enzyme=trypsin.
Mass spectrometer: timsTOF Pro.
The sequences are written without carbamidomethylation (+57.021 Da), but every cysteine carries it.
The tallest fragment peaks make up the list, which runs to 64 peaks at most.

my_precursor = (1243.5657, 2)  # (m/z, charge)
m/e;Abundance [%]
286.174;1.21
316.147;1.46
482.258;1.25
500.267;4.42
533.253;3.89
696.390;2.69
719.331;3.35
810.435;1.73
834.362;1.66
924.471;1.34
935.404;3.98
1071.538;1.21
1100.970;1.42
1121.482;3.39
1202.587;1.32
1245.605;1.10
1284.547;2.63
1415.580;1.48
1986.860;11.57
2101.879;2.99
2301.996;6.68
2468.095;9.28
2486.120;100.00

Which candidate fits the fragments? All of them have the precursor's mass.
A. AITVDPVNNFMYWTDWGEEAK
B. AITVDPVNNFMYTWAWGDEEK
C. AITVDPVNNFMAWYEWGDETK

A - AITVDPVNNFMYWTDWGEEAK. The b and y ions that match come to 18 for A, 15 for B and 13 for C.

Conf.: secure
Fragment ions: 2486.12: p, 1986.86: y16, 2302.00: y19, 500.27: b5, 935.40: y8, 533.25: y5, 1121.48: y9, 719.33: y6, 2101.88: y17, 696.39: b7, 1284.55: y10, 810.44: b8, 834.36: y7, 1415.58: y11, 316.15: int. TVD, 1100.97: y18++, 924.47: b9, 1202.59: b11, 482.26: b5-H2O, 1071.54: b10, 286.17: b3